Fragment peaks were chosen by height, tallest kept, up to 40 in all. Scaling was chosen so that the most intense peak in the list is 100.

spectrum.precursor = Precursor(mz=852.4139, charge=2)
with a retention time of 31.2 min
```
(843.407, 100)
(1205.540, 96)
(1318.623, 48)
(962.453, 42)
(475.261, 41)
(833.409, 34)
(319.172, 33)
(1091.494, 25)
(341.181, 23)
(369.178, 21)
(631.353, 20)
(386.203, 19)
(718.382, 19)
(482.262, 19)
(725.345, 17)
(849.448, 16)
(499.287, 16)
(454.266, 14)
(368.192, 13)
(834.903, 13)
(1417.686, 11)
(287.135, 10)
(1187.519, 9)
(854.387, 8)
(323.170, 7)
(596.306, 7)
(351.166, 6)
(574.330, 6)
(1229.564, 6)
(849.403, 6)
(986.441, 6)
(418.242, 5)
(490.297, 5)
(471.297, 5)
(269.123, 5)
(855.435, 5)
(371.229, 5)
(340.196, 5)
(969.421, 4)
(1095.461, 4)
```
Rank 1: QGTVINEEDSGVGVSGR
Posterior probability: 0.99
Elemental formula: C68H114N22O29
Theoretical neutral mass: 1702.8122 Da
Precursor error: +0.6 ppm
Explained intensity: 86%
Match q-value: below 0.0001
Measured neutral mass: 1702.813 Da
Labelled peaks:
m/z 843.41: parent-H2O++
m/z 1205.54: y12
m/z 1318.62: y13
m/z 962.45: y10
m/z 475.26: y5
m/z 833.41: y9
m/z 319.17: y3
m/z 1091.49: y11
m/z 369.18: b4-NH3
m/z 631.35: y7
m/z 386.20: b4
m/z 718.38: y8
m/z 482.26: b5-NH3
m/z 725.35: b7-NH3
m/z 499.29: b5
m/z 368.19: b4-H2O
m/z 1417.69: y14
m/z 287.14: b3
m/z 1187.52: y12-H2O
m/z 854.39: b8-NH3
m/z 596.31: b6-NH3
m/z 574.33: y6
m/z 1229.56: b12
m/z 986.44: b9
m/z 418.24: y4
m/z 269.12: b3-H2O
m/z 371.23: internal-GTVI
m/z 969.42: b9-NH3

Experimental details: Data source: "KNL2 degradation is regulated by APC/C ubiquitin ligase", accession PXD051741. The analysed material came from Arabidopsis thaliana. Conditions of this sample: extract: IgG bead affinity purification, in-gel tryptic digest. Proteolysis: trypsin. The peptides were measured on maXis.